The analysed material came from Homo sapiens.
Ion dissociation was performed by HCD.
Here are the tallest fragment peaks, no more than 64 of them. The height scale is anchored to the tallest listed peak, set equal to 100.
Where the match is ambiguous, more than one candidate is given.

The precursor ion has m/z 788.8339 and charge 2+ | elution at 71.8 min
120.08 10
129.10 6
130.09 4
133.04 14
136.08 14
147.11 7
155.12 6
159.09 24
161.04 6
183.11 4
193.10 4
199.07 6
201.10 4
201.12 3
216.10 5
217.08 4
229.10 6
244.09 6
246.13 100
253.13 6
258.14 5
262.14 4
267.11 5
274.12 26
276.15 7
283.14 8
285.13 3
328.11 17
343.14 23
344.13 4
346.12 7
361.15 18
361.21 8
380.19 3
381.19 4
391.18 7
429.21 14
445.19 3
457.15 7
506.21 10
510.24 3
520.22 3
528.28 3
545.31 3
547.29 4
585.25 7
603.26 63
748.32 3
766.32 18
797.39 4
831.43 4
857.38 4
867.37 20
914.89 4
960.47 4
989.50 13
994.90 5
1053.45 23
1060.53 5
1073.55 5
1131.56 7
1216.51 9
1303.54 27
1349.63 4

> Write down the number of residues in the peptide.
Length: 12 residues.

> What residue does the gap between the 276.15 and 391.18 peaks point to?
For a gap of 115.03, the match is aspartate (D), with residue mass 115.03.

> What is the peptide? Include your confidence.
C[+57.0215]ISYWTYPDDEK - 0.99

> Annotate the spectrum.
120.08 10 n/a
129.10 6 y1-H2O
130.09 4 y1-NH3
133.04 14 a1
136.08 14 imm Y
147.11 7 y1
155.12 6 n/a
159.09 24 imm W
161.04 6 n/a
183.11 4 int(IS-H2O)
193.10 4 n/a
199.07 6 n/a
201.10 4 n/a
201.12 3 int(IS)
216.10 5 n/a
217.08 4 n/a
229.10 6 n/a
244.09 6 n/a
246.13 100 a2
253.13 6 n/a
258.14 5 y2-H2O
262.14 4 n/a
267.11 5 n/a
274.12 26 b2
276.15 7 y2
283.14 8 n/a
285.13 3 n/a
328.11 17 int(PDD)
343.14 23 b3-H2O
344.13 4 n/a
346.12 7 n/a
361.15 18 b3
361.21 8 n/a
380.19 3 n/a
381.19 4 n/a
391.18 7 y3
429.21 14 n/a
445.19 3 n/a
457.15 7 int(PDDE)
506.21 10 y4
510.24 3 n/a
520.22 3 n/a
528.28 3 n/a
545.31 3 n/a
547.29 4 n/a
585.25 7 y5-H2O
603.26 63 y5
748.32 3 y6-H2O
766.32 18 y6
797.39 4 n/a
831.43 4 n/a
857.38 4 n/a
867.37 20 y7
914.89 4 n/a
960.47 4 n/a
989.50 13 n/a
994.90 5 n/a
1053.45 23 y8
1060.53 5 n/a
1073.55 5 n/a
1131.56 7 n/a
1216.51 9 y9
1303.54 27 y10
1349.63 4 n/a
Probable co-eluting peptide: DTEVAAPWTEETVK, 2+, precursor 788.38. Ions: 217.08: b2, 346.12: b3, 445.19: b4, 989.50: y8, 1060.53: y9, 1131.56: y10